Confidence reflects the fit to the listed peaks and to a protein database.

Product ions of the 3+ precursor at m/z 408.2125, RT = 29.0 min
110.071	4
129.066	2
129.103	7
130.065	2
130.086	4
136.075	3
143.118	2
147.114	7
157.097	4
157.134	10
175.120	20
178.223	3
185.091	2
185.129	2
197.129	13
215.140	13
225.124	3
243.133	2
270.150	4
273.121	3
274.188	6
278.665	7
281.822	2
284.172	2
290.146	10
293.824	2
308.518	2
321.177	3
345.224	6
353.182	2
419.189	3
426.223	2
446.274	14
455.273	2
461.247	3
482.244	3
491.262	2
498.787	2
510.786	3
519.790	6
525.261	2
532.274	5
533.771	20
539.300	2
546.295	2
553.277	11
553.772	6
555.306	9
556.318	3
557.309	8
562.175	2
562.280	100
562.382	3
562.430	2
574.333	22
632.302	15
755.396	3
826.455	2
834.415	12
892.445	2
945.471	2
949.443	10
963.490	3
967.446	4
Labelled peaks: a2 at 129.103, Y immonium at 136.075, b2 at 157.097, y1 at 175.120, int(LE-CO) at 215.140, int(LE-H2O) at 225.124, int(LE) at 243.133, y2-NH3 at 273.121, y2 at 290.146, y3 at 419.189, y6^2 at 426.223, y8-NH3^2 at 525.261, y4 at 532.274, y8^2 at 533.771, y9-H2O^2 at 553.277, y9-NH3^2 at 553.772, y9^2 at 562.280, y6-NH3 at 834.415
Rank 1: VGSQYRLEDR - 99%
Molecular formula: C51H83N17O18
Theoretical neutral mass: 1221.6102 Da
Cleavages seen: 7 of 9
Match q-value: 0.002
Neutral mass: 1221.616 Da

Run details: The digestion used trypsin. Data were collected with HCD fragmentation on Orbitrap Fusion Lumos.